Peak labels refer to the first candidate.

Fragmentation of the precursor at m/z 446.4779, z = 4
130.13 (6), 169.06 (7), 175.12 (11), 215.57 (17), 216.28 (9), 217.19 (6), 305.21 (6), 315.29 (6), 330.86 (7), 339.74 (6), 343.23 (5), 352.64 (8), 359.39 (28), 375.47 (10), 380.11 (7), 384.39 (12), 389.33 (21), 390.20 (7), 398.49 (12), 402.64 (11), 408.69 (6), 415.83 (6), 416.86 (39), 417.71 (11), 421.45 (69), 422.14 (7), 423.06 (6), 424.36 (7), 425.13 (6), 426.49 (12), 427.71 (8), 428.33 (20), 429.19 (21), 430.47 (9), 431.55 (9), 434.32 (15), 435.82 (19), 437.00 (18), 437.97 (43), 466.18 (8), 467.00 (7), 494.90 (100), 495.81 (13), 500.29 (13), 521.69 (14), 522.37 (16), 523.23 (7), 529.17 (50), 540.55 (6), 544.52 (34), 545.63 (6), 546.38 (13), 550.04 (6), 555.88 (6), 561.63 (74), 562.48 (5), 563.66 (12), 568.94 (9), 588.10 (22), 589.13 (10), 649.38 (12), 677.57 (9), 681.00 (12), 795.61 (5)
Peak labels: [(175.12, "y(1)"), (359.39, "y(6)^2+"), (398.49, "b(7)^2+"), (416.86, "y(7)^2+"), (430.47, "y(3)"), (466.18, "y(8)^2+"), (494.90, "y(9)^2+"), (529.17, "y(14)^3+"), (544.52, "y(10)^2+"), (561.63, "y(15)^3+"), (588.10, "y(11)^2+"), (677.57, "b(13)^2+"), (681.00, "y(12)^2+")]
First choice: TPSHWSVGVDATDVRR 99%
Molecular formula: C76H119N25O25 | Calculated monoisotopic mass: 1781.8809 Da | Error: +0.9 ppm | Intensity explained: 41% | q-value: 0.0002 | Taxon: Trypanosoma brucei | Measured neutral mass: 1781.882 Da | Residues the ladder does not order: S3-H4, A11-D13, V14-R15

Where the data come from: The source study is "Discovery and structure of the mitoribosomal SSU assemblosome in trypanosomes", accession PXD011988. Sampled organism(s): Trypanosoma brucei brucei TREU927. Recorded for this sample: strain: TREU927; material: affinity-purified mitoribosomal small subunit assembly intermediate. Digested with trypsin. The mass spectrometer used for acquisition was LTQ Orbitrap Elite. Fragment tolerance: 0.5 m/z.